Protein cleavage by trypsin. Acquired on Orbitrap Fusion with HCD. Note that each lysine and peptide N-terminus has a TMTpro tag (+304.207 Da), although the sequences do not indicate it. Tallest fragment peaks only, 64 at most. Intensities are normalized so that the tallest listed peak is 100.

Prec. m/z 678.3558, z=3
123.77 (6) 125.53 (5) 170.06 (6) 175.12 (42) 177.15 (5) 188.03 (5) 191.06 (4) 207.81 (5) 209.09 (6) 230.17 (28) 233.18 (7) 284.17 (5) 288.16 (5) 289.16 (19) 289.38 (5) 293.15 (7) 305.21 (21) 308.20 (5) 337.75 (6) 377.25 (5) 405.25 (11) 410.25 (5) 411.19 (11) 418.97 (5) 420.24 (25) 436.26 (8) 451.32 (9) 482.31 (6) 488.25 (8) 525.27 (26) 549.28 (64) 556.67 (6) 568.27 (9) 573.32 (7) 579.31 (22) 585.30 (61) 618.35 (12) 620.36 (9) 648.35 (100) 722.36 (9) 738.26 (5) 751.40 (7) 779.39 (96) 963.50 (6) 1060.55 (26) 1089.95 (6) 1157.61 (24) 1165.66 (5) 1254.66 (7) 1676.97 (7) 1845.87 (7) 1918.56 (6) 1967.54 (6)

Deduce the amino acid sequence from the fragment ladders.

Precursor m/z = 678.3558, charge = 3+, neutral mass = 2032.046 Da.

The y series is read from the C-terminus and starts from water plus a proton (19.018):
y1 175.12: +156.10 = R
y 488.25: +313.13 = a stretch that the mass alone does not identify
y 585.30: +97.05 = P
y 722.36: +137.06 = H
y 963.50: +241.14 = a gap (could be L/I + Q, in either order)
y 1060.55: +97.05 = P
y 1157.61: +97.06 = P
y 1254.66: +97.05 = P
From the last y ion to the intact peptide (MH+): 778.39 = a stretch that the mass alone does not identify

b series | from N-terminus | start H+ (1.007):
b1 420.24: +419.23 = D with the terminal +304.21
b2 549.28: +129.04 = E
b3 648.35: +99.07 = V
b4 779.39: +131.04 = M

That gives DEVMPPP[241.14]HP[313.13]R; these steps do not settle the rest.

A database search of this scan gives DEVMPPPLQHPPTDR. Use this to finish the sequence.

241.14 Da is LQ, whose residues add up to 241.143.
313.13 Da is PTD, whose residues add up to 313.127.
Peptide mass: 2032.037 Da (calculated).

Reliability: almost certain
Marked peaks:
mz,ion
175.12,y1
293.15,y5^2
305.21,tag ion
308.20,internal-PPL
405.25,internal-PPPL
411.19,internal-PPTD
420.24,b1
436.26,internal-PPLQ
488.25,y4
549.28,b2
568.27,y5-NH3
573.32,internal-PPLQH
579.31,y10^2
585.30,y5
620.36,a3
648.35,b3
722.36,y6
751.40,a4
779.39,b4
963.50,y8
1060.55,y9
1157.61,y10
1254.66,y11